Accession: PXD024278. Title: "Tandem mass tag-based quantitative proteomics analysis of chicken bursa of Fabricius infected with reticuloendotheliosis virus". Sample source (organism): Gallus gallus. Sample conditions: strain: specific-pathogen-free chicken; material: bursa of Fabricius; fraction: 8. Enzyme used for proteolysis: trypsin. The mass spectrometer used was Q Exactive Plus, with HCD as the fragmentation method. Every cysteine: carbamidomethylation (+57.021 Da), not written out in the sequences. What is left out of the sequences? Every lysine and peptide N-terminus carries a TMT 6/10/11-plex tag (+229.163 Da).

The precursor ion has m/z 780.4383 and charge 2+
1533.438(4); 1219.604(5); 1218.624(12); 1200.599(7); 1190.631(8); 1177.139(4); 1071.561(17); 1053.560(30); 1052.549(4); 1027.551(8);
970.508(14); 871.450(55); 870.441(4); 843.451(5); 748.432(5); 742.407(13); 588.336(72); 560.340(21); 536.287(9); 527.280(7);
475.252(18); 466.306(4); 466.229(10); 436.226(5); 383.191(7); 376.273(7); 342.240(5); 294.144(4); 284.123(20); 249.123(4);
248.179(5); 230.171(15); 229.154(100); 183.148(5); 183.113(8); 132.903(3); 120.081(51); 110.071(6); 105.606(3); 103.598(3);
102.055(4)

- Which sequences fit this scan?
  1. MNLPGEVTFLPL, 0.99

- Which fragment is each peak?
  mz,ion
229.154,y2
588.336,b3
871.450,b6
120.081,imm(F)
1053.560,b8-H2O
560.340,a3
284.123,int PGE
475.252,b2
1071.561,b8
230.171,cleaved tag
970.508,b7
742.407,b5
1218.624,b9
1190.631,a9
383.191,int PGEV
342.240,y3
843.451,a6
102.055,imm(E)
249.123,int TF